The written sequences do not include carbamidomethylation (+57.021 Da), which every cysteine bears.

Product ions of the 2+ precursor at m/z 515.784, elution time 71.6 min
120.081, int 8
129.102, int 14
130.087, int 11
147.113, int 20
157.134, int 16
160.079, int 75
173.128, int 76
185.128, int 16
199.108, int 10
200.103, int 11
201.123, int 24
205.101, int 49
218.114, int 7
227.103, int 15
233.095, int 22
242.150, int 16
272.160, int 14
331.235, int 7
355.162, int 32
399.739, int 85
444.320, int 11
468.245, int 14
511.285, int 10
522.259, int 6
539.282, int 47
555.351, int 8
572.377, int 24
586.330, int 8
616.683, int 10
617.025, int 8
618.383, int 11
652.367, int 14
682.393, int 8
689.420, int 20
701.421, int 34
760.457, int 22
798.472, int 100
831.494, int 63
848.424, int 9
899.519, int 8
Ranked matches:
  MTPEQLAIK, probability 99%
Modifications: none; Chemical formula: C45H79N11O14S; Calculated mass: 1029.5529 Da; Bonds covered: 7 of 8; From protein: 26S proteasome non-ATPase regulatory subunit 14 (PSMD14, O00487); Precursor neutral mass: 1029.553 Da
Fragment ions: 129.10: y1-18; 130.09: y1-17; 147.11: y1; 205.10: a2; 233.10: b2; 331.24: y3; 355.16: int PEQ; 399.74: y7(2+); 444.32: y4; 468.25: int PEQL; 539.28: int PEQLA; 555.35: y5-17; 572.38: y5; 652.37: int PEQLAI; 701.42: y6; 798.47: y7; 899.52: y8
Probably co-isolated: SIAAATSALVK, charge 2, m/z 516.31; its peaks: 201.12: b2; 272.16: b3; 618.38: y6; 689.42: y7; 760.46: y8; 831.49: y9

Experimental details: organism=Homo sapiens. Sample conditions: strain: HEK293T; material: cells; genotype: 3x-FLAG empty vector; treatment: anti-FLAG pull-down; extract: anti-FLAG immunoprecipitation. The digest was prepared with trypsin. Setup: Orbitrap Fusion, HCD.